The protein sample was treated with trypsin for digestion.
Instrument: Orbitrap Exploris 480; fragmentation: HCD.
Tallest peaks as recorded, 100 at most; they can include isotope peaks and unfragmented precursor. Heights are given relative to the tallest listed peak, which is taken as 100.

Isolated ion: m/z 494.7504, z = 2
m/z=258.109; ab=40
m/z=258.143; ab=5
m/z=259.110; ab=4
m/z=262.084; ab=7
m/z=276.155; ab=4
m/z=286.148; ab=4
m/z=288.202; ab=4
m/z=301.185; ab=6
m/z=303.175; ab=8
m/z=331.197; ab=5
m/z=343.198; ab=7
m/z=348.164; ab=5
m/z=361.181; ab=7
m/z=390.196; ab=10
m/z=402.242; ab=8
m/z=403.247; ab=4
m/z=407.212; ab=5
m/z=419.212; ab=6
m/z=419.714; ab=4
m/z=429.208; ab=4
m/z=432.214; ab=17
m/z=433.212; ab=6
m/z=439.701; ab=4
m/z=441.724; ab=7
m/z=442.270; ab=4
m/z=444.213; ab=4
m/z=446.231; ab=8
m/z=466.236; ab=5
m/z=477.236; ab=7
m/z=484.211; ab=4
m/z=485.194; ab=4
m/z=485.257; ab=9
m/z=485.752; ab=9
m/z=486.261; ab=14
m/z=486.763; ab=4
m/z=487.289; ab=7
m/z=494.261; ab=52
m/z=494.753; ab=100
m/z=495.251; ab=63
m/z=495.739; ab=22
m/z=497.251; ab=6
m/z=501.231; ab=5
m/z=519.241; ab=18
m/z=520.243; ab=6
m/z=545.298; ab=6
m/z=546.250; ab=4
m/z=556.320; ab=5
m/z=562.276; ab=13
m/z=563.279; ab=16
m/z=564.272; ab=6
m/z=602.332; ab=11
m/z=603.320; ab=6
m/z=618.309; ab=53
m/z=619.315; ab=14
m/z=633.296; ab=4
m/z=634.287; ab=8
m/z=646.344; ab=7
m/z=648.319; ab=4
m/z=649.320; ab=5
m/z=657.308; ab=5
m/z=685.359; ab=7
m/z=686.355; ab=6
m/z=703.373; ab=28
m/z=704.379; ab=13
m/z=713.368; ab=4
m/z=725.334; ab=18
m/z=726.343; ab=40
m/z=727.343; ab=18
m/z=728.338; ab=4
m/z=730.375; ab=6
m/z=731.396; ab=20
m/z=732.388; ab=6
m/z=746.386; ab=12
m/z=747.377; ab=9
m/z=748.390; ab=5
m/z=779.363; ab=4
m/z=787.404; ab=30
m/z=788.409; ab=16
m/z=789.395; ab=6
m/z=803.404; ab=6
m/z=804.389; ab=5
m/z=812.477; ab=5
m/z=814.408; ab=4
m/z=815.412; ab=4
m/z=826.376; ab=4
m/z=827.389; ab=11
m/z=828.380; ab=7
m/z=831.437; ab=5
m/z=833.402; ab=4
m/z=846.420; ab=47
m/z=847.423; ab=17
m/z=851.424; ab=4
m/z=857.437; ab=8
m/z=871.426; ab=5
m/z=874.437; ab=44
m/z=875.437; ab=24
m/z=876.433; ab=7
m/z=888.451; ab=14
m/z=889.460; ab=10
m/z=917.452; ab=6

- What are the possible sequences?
  AADIVENEK
ID confidence: 99%
Alternative assignments: n/a

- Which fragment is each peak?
  276.155 y2, 390.196 y3, 519.241 y4, 618.309 y5, 731.396 y6, 846.420 y7, 917.452 y8, 258.109 b3, 258.143 y2-18, 501.231 y4-18, 494.753 precursor^2+, 259.110 b3 13C, 495.251 precursor^2+ 13C, 520.243 y4 13C, 619.315 y5 13C, 847.423 y7 13C

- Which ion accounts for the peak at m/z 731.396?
  The peak at m/z 731.396 is assigned to y6, which represents the last 6 residues (IVENEK), charge 1+.

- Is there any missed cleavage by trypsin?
  No, none.

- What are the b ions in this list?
  b3.